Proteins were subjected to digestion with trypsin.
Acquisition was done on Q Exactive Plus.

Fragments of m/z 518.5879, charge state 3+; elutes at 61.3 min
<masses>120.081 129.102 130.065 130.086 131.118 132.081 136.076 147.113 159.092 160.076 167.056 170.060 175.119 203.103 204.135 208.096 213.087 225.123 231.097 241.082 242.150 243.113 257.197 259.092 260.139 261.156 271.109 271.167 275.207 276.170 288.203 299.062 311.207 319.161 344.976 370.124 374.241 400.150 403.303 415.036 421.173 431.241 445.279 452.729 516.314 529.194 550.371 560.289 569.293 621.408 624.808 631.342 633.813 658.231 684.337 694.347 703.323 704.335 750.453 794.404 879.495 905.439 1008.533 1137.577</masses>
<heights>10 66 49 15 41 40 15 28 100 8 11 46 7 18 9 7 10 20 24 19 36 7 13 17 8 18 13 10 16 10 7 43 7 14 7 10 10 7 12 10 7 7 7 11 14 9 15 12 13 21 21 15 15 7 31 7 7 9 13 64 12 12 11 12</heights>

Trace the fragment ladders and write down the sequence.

The precursor at m/z 518.5879 with charge 3+ has a neutral mass of 1552.742 Da.

In the y series, reading runs from the C-terminus and begins at water plus a proton (19.018):
y1 147.113: +128.095 = K
y2 275.207: +128.094 = K
y3 403.303: +128.096 = K
y4 550.371: +147.068 = F
y5 621.408: +71.037 = A
y6 750.453: +129.045 = E
y7 879.495: +129.042 = E
y8 1008.533: +129.038 = E
y9 1137.577: +129.044 = E
From the last y ion to the intact peptide (MH+): 416.17 = an open gap

These steps get as far as [gap 416.17]EEEEAFKKK, leaving the gaps open.

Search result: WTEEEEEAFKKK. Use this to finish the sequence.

WTE weighs 416.170, for the gap of 416.17.
Peptide mass: 1552.741 Da (calculated).

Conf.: very strong
Fragment annotation: immonium W (159.092), y1-H2O (129.102), y11 2+ (684.337), y1 (147.113), y10-H2O 2+ (624.808), y5 (621.408), y2 (275.207), y4 (550.371), y1-NH3 (130.086), y10 2+ (633.813), y9 2+ (569.293), y6 (750.453), y2-H2O (257.197), y9-H2O 2+ (560.289), y3 (403.303), y9 (1137.577), y7 (879.495), y8 (1008.533), immonium F (120.081), a2 (260.139), y7-H2O 2+ (431.241), y5 2+ (311.207)